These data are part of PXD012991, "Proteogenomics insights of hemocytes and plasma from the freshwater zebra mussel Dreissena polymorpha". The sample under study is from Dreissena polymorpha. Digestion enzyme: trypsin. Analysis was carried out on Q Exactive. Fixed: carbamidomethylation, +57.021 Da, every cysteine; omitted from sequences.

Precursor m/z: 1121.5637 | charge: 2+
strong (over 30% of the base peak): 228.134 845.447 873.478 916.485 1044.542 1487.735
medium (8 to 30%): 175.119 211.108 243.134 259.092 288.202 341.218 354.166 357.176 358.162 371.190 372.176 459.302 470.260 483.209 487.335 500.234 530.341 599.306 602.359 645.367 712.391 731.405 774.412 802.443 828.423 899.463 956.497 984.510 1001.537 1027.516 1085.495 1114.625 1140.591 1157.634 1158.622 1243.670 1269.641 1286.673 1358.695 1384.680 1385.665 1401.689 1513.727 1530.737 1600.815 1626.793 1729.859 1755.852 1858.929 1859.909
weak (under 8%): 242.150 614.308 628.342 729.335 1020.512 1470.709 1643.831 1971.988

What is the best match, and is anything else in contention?
VQIEELEDELQAAEDAK(carb)LR
Confidence: fairly confident

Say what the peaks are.
y1 at 175.119; y2 at 288.202; y3 at 459.302; y4 at 530.341; y5 at 645.367; y6 at 774.412; y7 at 845.447; y8 at 916.485; y9 at 1044.542; y10 at 1157.634; y11 at 1286.673; y12 at 1401.689; y13 at 1530.737; y14 at 1643.831; b2 at 228.134; b3 at 341.218; b4 at 470.260; b5 at 599.306; b6 at 712.391; b9 at 1085.495; y5-NH3 at 628.342; y7-NH3 at 828.423; y8-NH3 at 899.463; y9-NH3 at 1027.516; y10-NH3 at 1140.591; y11-NH3 at 1269.641; y12-NH3 at 1384.680; y13-NH3 at 1513.727; y14-NH3 at 1626.793; y15-NH3 at 1755.852; b2-NH3 at 211.108; int. QI at 242.150; int. IE at 243.134; int. EE at 259.092; int. IEE-H2O at 354.166; int. LED at 358.162; int. QIE at 371.190; int. IEE at 372.176; int. QIEE at 500.234

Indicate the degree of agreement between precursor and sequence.
Compared with the calculated m/z (1121.5635), the error amounts to +0.2 ppm.

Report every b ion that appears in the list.
b2, b3, b4, b5, b6 and b9.